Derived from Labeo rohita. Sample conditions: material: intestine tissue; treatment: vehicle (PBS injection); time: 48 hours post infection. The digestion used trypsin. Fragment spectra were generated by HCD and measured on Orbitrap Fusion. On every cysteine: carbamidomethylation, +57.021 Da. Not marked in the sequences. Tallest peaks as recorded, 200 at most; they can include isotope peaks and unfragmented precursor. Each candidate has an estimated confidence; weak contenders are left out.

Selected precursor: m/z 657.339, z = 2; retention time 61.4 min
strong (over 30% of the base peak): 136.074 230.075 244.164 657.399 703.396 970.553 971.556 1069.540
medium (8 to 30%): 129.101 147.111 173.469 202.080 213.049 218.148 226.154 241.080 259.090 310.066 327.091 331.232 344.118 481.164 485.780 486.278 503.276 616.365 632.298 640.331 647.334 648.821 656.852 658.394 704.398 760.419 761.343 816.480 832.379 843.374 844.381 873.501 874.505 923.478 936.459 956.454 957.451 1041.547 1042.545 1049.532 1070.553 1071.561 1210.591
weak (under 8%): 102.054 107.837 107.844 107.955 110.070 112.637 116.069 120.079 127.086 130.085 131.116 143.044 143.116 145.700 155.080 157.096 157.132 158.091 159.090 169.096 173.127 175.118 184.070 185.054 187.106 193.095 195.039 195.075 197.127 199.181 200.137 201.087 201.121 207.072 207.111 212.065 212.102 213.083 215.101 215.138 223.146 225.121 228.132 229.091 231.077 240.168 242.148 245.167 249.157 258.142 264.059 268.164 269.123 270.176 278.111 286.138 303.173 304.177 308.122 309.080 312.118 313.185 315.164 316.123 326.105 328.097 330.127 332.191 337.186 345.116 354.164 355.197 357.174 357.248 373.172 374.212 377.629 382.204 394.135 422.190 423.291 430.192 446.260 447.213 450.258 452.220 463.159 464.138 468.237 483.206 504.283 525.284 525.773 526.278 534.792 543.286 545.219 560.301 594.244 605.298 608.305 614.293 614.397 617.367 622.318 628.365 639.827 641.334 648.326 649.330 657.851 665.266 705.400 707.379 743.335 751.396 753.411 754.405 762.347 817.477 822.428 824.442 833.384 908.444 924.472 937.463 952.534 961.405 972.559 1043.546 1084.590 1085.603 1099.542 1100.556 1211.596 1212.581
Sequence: NDNPGISIGDIAK (confidence 99%)
Modifications: none
Formula: C55H92N16O21
Theoretical neutral mass: 1312.6623 Da
Share of listed intensity explained: 43%
Cleavages seen: 11 of 12
What each peak is: {"127.086": "int. PG-CO", "129.101": "y1-H2O", "130.085": "y1-NH3", "147.111": "y1", "155.080": "int. PG", "200.137": "y2-H2O", "201.121": "y2-NH3", "202.080": "a2", "212.065": "b2-H2O", "212.102": "int. NP", "213.049": "b2-NH3", "218.148": "y2", "230.075": "b2", "231.077": "b2 isotope", "258.142": "int. GIS", "268.164": "int. PGI", "269.123": "int. NPG", "286.138": "int. IGD", "316.123": "a3", "326.105": "b3-H2O", "327.091": "b3-NH3", "328.097": "b3-NH3 isotope", "331.232": "y3", "344.118": "b3", "355.197": "int. PGIS", "357.174": "int. GDIA", "373.172": "int. SIGD", "382.204": "int. NPGI", "446.260": "y4", "481.164": "b5-NH3", "485.780": "y10 2+", "486.278": "y10 2+ isotope", "503.276": "y5", "504.283": "y5 isotope", "594.244": "b6-NH3", "616.365": "y6", "617.367": "y6 isotope", "648.326": "parent-H2O 2+", "648.821": "parent-NH3 2+", "703.396": "y7", "704.398": "y7 isotope", "705.400": "y7 2nd isotope", "816.480": "y8", "817.477": "y8 isotope", "873.501": "y9", "874.505": "y9 isotope", "952.534": "y10-H2O", "970.553": "y10", "971.556": "y10 isotope", "972.559": "y10 2nd isotope", "1084.590": "y11", "1085.603": "y11 isotope"}